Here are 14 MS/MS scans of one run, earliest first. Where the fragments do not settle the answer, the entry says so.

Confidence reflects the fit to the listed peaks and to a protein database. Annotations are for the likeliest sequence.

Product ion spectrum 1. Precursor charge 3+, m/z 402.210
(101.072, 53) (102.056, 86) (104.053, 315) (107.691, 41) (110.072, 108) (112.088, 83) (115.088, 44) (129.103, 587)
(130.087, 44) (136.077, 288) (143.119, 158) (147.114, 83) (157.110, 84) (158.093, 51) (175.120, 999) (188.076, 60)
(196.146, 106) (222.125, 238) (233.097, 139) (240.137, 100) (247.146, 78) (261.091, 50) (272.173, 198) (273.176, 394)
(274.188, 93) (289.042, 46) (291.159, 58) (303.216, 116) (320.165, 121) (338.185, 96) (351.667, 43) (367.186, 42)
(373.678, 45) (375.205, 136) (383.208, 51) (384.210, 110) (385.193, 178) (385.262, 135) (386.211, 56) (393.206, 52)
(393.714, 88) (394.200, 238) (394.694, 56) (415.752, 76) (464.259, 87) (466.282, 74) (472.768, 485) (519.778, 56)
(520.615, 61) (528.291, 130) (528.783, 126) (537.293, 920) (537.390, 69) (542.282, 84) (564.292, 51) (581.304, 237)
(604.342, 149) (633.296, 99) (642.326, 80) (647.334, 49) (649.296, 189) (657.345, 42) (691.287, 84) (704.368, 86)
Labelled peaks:
175.120	y1
303.216	y2
415.752	y6++
472.768	y7++
537.293	y8++
261.091	b2
157.110	y1-H2O
158.093	y1-NH3
464.259	y7-NH3++
528.291	y8-H2O++
528.783	y8-NH3++
233.097	a2
102.056	Imm-E
104.053	Imm-M
112.088	Imm-R-NH3
Peptide: MENLEREKR (prob. 80%)

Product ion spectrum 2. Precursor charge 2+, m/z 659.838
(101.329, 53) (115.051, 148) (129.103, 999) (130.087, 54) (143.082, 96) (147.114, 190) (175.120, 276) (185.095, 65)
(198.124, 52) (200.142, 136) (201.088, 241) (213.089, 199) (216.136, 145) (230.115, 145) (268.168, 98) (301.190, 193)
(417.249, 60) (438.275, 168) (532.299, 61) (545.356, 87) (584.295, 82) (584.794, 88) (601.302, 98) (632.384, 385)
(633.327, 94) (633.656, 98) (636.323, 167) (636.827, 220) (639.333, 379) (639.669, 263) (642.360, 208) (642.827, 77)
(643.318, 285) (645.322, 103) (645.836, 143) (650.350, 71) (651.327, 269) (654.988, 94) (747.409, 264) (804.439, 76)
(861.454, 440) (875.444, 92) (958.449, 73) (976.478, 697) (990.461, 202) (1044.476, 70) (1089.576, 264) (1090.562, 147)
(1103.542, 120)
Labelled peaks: no assignments
Peptide: unassigned

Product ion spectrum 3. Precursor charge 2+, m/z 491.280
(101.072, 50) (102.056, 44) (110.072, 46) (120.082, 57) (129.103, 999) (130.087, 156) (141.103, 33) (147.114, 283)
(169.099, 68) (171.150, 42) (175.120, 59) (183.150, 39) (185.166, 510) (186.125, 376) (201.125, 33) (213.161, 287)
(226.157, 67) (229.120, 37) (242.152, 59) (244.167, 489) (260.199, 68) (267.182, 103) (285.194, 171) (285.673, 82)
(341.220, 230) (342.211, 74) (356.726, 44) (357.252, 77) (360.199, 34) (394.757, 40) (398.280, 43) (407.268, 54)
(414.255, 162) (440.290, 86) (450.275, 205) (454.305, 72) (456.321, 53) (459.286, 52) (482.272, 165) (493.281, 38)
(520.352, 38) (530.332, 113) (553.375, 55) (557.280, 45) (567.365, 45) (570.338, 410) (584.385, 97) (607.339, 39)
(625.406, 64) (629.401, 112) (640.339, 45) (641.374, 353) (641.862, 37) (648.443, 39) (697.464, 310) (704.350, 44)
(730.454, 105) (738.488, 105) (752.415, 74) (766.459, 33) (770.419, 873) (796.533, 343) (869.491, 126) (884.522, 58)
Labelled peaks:
147.114	y1
260.199	y2
407.268	y3
520.352	y4
648.443	y5
129.103	y1-H2O
130.087	y1-NH3
557.280	b5-H2O
704.350	b6-H2O
102.056	a1
482.272	parent-H2O++
120.082	Imm-F
Peptide: EGM(+15.99)KLFLK (prob. 85%)
Looks chimeric with: GKVLQVLPK/2 at m/z 491.33, with b2 186.125, y2 244.167, b3 285.194, y3 357.252, b4 398.280, y4 456.321, b6 625.406, y6 697.464, b7 738.488, y7 796.533

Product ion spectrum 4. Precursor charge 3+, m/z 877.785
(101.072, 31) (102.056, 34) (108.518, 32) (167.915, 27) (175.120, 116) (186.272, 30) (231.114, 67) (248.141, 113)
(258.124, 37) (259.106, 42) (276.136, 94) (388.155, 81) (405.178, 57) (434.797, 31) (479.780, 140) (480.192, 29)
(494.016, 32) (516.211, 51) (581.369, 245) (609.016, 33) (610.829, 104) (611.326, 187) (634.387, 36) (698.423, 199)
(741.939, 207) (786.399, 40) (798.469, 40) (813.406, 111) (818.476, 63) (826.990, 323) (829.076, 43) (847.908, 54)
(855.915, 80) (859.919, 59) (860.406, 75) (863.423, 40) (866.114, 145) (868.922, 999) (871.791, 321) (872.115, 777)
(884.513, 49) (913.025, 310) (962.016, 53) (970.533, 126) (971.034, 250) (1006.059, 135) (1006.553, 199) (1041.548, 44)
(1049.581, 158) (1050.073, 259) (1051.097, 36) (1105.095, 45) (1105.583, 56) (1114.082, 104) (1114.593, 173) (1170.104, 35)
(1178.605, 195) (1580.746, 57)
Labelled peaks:
581.369	y11++
698.423	y13++
741.939	y14++
798.469	y15++
826.990	y16++
884.513	y17++
913.025	y18++
970.533	y19++
1006.059	y20++
1049.581	y21++
1114.082	y22++
1178.605	y23++
276.136	b2
405.178	b3
818.476	y16-NH3++
962.016	y19-NH3++
1105.095	y22-H2O++
1105.583	y22-NH3++
1170.104	y23-NH3++
258.124	b2-H2O
259.106	b2-NH3
388.155	b3-NH3
516.211	b4-H2O
101.072	a1
248.141	a2
871.791	parent-H2O+++
872.115	parent-NH3+++
102.056	Imm-E
971.034	y19++ iso1
1006.553	y20++ iso1
1114.593	y22++ iso1
Peptide: QFEESADGDGLSPHPGAARPVLRPK (prob. 99%)
Protein match: ATP-dependent helicase/nuclease subunit A (addA, A0A8S0XXK1)

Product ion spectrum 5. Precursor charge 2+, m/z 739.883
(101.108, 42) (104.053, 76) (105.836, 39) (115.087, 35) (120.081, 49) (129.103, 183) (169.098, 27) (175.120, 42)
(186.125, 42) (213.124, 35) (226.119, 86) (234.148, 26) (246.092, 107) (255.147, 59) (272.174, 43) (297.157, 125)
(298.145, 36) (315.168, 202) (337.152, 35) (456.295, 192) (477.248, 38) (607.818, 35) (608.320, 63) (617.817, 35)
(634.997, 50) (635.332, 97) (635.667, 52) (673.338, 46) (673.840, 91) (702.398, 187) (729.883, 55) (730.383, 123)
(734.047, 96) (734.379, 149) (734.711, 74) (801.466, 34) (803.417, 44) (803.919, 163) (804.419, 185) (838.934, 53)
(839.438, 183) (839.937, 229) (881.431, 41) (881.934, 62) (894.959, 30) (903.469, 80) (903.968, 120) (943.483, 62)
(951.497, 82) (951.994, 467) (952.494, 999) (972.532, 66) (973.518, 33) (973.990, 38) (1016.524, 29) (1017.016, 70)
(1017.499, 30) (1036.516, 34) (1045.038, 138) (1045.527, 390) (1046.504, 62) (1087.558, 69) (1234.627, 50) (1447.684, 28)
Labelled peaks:
1046.504	b9
129.103	y1-H2O
101.108	Imm-K
120.081	Imm-F
Peptide: FAQENITEIGSAAK (prob. 45%)

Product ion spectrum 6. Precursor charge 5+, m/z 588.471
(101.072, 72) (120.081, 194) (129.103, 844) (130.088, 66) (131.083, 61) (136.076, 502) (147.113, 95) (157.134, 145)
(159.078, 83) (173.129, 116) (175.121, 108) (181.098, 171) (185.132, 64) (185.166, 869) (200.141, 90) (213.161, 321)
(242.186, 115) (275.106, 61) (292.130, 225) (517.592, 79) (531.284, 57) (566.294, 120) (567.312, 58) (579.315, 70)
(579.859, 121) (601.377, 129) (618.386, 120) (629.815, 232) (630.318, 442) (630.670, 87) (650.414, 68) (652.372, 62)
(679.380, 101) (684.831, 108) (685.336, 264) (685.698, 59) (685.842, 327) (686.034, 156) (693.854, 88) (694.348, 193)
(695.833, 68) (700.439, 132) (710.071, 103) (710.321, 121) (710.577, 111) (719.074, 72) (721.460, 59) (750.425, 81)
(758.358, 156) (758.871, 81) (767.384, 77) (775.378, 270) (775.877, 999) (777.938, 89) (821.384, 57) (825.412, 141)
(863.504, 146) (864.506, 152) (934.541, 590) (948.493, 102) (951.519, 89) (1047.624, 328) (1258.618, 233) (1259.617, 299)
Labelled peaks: no assignments
Peptide: unidentified

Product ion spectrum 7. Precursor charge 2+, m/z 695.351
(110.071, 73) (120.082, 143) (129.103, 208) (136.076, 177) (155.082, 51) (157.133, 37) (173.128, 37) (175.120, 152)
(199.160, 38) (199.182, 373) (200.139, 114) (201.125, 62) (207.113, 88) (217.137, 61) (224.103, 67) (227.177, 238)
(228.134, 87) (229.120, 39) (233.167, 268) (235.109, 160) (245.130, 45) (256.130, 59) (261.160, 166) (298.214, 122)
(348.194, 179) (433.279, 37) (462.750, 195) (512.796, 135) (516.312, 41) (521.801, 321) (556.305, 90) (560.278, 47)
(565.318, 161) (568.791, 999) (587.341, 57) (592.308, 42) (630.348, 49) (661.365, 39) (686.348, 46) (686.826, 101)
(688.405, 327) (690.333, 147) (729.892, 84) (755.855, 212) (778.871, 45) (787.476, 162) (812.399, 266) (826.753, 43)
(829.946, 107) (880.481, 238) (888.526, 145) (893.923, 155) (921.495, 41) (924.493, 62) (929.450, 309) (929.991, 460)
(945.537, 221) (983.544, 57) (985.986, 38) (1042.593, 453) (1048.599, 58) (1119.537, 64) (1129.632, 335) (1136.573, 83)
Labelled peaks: no assignments
Peptide: no confident match

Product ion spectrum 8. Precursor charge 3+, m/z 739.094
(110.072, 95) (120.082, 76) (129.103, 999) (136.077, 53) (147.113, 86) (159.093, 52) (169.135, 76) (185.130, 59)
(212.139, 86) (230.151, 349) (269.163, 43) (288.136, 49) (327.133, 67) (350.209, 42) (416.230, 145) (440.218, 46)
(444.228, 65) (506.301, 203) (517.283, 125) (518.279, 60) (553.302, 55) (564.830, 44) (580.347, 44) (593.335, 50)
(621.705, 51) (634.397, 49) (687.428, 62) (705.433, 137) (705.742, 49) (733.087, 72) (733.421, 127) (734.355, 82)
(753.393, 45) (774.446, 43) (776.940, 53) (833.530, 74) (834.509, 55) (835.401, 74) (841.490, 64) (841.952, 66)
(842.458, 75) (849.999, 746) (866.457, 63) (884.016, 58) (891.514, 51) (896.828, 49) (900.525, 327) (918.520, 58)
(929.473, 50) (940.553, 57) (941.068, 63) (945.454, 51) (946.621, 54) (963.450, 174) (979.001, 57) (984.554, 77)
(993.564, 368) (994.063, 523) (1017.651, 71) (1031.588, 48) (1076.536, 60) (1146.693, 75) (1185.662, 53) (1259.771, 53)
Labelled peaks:
147.113	y1
506.301	y4
634.397	y5
705.433	y6
833.530	y7
946.621	y8
1017.651	y9
1146.693	y10
1259.771	y11
849.999	y15++
900.525	y16++
993.564	y17++
230.151	b2
416.230	b3
517.283	b4
129.103	y1-H2O
841.490	y15-NH3++
891.514	y16-H2O++
984.554	y17-H2O++
212.139	b2-H2O
733.087	parent-H2O+++
733.421	parent-NH3+++
185.130	AL internal
288.136	WT internal
327.133	PND internal
440.218	PNDL internal
553.302	PNDLL internal
136.077	Imm-Y
159.093	Imm-W
994.063	y17++ iso1
Peptide: TKWTPNDLLEALKAKPYVK (prob. 99%)
Protein match: Protein FixC (DEACI_2543, A0A8S0VXG4)

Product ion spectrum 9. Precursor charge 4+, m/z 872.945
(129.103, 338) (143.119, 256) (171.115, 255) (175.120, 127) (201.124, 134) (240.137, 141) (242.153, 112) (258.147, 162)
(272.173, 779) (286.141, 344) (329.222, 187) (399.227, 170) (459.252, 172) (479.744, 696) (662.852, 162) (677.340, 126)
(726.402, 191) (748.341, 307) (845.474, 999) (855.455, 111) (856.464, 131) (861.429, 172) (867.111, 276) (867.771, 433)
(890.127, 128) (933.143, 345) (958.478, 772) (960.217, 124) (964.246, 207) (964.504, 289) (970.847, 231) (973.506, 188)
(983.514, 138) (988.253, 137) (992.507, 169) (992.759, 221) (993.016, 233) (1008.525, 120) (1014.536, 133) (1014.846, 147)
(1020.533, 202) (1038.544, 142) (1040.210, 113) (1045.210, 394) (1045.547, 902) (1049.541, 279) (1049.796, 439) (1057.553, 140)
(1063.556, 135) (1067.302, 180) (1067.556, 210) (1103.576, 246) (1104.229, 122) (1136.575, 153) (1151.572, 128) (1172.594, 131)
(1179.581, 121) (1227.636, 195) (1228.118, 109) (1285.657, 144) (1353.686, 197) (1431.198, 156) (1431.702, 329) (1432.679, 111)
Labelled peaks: no assignments
Peptide: no reliable match
Some peaks fit a peptide that may have been co-isolated: VADLIDANAEKLAMIETLDNGKPIRETTGIDVPLSSDHFR/5 at m/z 873.86, with b2 171.115, y1 175.120, b3 286.141, b4 399.227, y6 748.341, y8 958.478, y11 1285.657

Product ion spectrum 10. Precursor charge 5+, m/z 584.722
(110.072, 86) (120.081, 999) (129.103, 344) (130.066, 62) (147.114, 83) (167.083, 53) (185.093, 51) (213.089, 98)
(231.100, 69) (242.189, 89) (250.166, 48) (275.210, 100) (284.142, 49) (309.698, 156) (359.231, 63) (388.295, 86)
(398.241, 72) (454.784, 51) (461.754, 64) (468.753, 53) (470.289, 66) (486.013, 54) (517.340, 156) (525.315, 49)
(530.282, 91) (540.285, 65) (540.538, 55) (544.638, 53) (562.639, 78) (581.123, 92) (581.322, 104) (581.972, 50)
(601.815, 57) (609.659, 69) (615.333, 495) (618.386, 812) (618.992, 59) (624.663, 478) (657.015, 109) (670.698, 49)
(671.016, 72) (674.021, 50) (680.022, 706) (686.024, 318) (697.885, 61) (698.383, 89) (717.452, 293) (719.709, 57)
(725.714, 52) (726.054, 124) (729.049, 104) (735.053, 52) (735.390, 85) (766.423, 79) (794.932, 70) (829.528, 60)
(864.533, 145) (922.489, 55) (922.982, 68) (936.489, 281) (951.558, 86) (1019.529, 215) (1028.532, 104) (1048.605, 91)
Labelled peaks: no assignments
Peptide: no reliable match

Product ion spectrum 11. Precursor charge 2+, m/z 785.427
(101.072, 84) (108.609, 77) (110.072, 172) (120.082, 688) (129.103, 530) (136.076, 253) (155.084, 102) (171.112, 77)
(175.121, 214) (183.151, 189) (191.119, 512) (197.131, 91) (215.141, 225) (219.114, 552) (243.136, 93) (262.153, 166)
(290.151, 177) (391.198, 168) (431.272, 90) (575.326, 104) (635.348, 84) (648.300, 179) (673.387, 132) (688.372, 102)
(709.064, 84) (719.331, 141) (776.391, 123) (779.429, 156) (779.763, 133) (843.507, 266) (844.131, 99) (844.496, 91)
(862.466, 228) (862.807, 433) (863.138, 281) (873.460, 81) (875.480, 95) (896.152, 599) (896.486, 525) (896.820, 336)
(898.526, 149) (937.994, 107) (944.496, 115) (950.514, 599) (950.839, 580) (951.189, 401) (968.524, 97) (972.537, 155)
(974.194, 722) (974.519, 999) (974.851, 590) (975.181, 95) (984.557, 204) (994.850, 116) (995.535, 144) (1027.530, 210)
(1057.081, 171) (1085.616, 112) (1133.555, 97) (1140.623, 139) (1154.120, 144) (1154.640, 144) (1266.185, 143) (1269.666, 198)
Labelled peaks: no assignments
Peptide: no reliable match

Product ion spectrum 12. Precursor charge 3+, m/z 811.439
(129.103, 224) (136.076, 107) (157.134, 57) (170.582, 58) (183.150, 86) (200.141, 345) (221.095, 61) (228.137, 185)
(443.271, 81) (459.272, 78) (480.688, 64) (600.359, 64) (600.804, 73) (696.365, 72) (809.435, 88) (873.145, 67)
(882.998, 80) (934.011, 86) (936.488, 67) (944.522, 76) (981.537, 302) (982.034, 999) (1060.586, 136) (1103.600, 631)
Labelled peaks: no assignments
Peptide: no reliable match

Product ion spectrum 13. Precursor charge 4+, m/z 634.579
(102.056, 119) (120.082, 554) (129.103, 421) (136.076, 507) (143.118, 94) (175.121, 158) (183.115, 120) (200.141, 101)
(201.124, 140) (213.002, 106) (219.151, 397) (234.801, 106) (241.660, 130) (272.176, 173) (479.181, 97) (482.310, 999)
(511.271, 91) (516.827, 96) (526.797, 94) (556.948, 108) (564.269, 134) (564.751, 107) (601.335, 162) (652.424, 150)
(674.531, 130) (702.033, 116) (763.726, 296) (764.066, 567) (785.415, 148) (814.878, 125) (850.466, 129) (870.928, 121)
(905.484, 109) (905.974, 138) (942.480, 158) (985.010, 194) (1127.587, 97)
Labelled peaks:
175.121	y1
272.176	y2
482.310	y4
241.660	y4++
652.424	y6
564.751	b9-H2O++
102.056	Imm-E
120.082	Imm-F
136.076	Imm-Y
Peptide: MKMFEYMGKELFGQYGLPIPR (prob. 60%)

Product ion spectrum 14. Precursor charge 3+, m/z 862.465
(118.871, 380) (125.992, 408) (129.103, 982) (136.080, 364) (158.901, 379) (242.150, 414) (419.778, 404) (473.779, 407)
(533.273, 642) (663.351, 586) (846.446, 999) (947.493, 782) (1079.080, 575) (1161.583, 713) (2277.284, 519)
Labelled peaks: no assignments
Peptide: unassigned

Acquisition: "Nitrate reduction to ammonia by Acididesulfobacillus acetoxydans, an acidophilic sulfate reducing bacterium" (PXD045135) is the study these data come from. The sample originates from Acididesulfobacillus acetoxydans. Conditions of this sample: strain: DSM 29876; material: cells; medium: anoxic basal medium with glycerol and yeast extract; time: mid-exponential phase; treatment: sulfate as electron acceptor (20 mM sulfate). Proteolysis was carried out with trypsin. Measured on Orbitrap Exploris 480 (HCD).